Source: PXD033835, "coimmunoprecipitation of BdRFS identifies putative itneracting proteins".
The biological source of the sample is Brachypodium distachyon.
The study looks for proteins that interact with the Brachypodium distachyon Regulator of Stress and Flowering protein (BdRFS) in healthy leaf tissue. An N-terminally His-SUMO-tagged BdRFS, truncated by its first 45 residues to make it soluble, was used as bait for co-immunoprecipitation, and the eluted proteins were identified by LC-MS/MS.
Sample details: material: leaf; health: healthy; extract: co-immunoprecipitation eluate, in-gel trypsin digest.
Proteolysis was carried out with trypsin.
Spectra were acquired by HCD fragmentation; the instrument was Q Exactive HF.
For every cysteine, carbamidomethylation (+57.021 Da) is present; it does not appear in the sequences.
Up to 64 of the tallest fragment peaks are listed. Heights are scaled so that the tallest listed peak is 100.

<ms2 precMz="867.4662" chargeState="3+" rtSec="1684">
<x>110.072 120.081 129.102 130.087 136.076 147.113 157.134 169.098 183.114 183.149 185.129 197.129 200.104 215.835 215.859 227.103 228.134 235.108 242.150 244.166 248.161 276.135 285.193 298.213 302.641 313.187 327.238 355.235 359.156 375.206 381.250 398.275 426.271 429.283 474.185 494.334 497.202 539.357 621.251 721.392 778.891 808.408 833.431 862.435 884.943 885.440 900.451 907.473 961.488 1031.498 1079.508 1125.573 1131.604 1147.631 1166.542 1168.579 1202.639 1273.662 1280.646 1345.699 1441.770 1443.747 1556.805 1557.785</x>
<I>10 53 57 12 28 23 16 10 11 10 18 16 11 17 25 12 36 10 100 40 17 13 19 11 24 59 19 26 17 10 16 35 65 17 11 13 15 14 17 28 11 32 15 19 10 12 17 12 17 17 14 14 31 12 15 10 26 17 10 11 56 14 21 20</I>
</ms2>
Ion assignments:
| m/z | ion |
|---|---|
| 147.113 | y1 |
| 244.166 | y2 |
| 429.283 | y4 |
| 833.431 | y8 |
| 961.488 | y9 |
| 1131.604 | y11 |
| 1202.639 | y12 |
| 1273.662 | y13 |
| 1441.770 | y15 |
| 721.392 | y15(2+) |
| 1556.805 | y16 |
| 778.891 | y16(2+) |
| 900.451 | y19(2+) |
| 1031.498 | y21(2+) |
| 242.150 | b3 |
| 355.235 | b4 |
| 426.271 | b5 |
| 539.357 | b6 |
| 129.102 | y1-H2O |
| 130.087 | y1-NH3 |
| 327.238 | a4 |
| 398.275 | a5 |
| 157.134 | AL-CO internal |
| 169.098 | PA internal |
| 185.129 | AL internal |
| 200.104 | AAG internal |
| 298.213 | ALI internal |
| 313.187 | AAGL internal |
| 359.156 | DSGV internal |
| 120.081 | Imm-F |
Sequence: GALIAIFDSGVDPAAAGLQTTSDGKPK [highly likely, 90%]
Theoretical neutral mass: 2599.3493 Da
Precursor mass error: +10.5 ppm
Bond coverage: 15 of 26
Taxon: Brachypodium distachyon
Observed mass: 2599.377 Da
Order not shown by the fragments: G1-L3, F7-D8, S9-V11, P13-A14, G17-L18, T20-D23, G24-K25